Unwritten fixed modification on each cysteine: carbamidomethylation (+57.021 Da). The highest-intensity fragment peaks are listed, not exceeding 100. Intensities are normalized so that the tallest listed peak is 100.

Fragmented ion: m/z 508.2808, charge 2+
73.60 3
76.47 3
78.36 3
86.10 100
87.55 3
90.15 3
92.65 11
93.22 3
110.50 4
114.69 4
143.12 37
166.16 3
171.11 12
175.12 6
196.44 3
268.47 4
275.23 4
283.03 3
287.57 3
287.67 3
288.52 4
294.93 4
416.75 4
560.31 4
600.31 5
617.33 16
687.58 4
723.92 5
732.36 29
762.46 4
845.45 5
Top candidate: GLIDGTNGLR - 99%
PTMs: none | Molecular formula: C42H74N14O15 | Calculated mass: 1014.5458 Da | Precursor error: +1.2 ppm | Intensity explained: 71% | Source protein: Desmoplakin b (LOC115591463, A0A671W225) | Precursor neutral mass: 1014.547 Da | Residues whose order the peaks leave open: G1-L2, T6-L9
Fragment matches:
86.10 immonium L/I
143.12 a2
732.36 y7
617.33 y6
171.11 b2
175.12 y1
845.45 y8
600.31 y6-NH3
560.31 y5

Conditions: Taxon: Sparus aurata. Experimental condition: material: skin mucus; treatment: hypoxia. Digestion of the proteins employed trypsin. Mass spectrometer used: Q Exactive.